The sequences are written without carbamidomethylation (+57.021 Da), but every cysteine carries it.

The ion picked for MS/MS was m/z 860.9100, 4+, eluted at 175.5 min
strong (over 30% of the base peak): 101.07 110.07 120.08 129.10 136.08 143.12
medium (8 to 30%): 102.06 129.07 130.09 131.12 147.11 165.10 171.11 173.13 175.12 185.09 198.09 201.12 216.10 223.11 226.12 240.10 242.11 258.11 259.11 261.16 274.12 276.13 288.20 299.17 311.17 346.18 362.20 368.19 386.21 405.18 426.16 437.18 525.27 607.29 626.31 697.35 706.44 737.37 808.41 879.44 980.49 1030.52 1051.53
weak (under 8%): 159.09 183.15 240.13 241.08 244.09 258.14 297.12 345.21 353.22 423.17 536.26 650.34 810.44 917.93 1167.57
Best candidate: GLQSIFQEQGMAESVHTWQDHGYLATYTNK at M+1, high
Mods: none
Molecular formula: C152H223N41O49S
Matched intensity: 63%
Bonds covered: 12 of 29
Source protein: Spermine synthase (SMS, P52788)
Organism: Homo sapiens
Peak identities: 101.07 imm(Q) | 102.06 imm(E) | 110.07 imm(H) | 120.08 imm(F) | 129.10 y1-H2O | 130.09 y1-NH3 | 136.08 imm(Y) | 143.12 a2 | 147.11 y1 | 159.09 imm(W) | 171.11 b2 | 173.13 internal SI-CO | 198.09 internal QS-H2O | 201.12 internal SI | 216.10 internal QS | 240.10 internal QE-H2O | 244.09 internal QD | 258.11 internal QE | 261.16 y2 | 276.13 internal FQ | 299.17 b3 | 362.20 y3 | 368.19 b4-H2O | 386.21 b4 | 405.18 internal FQE | 525.27 y4 | 626.31 y5 | 697.35 y6 | 810.44 y7 | 917.93 y15^2 | 1030.52 y9

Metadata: organism=Homo sapiens. Experimental condition: material: primary fibroblasts; treatment: untreated control; extract: cytoplasmic fraction; method: LC-MS/MS data-dependent, Q Exactive, label-free. Digestion of the proteins employed trypsin. Fragmentation method: HCD.